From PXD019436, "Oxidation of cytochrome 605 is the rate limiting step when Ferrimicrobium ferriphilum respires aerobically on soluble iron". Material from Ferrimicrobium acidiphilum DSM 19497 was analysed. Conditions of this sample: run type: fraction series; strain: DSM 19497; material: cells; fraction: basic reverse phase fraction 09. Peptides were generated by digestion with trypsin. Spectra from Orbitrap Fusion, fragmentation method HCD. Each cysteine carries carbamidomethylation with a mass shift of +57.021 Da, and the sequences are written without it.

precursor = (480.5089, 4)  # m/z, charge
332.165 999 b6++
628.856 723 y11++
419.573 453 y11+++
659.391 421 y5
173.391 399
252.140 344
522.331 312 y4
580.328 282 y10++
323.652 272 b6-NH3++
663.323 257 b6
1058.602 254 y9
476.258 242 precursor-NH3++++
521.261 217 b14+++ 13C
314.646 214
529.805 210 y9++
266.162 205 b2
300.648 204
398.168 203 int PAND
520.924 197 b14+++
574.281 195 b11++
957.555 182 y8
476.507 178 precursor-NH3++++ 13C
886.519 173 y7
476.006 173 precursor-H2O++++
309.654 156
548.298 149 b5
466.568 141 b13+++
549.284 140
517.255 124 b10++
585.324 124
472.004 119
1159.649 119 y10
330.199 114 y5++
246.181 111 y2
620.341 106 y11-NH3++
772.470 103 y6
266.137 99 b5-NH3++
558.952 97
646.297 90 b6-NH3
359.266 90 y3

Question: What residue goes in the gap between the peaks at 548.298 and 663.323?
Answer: With a residue mass of 115.027, aspartate (D) matches the gap of 115.025.

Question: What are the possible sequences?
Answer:
1) HKPANDPTTANIHYLVK: 0.99

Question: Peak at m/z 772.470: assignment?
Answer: m/z 772.470 corresponds to y6, i.e. the last 6 residues (IHYLVK), charge 1+.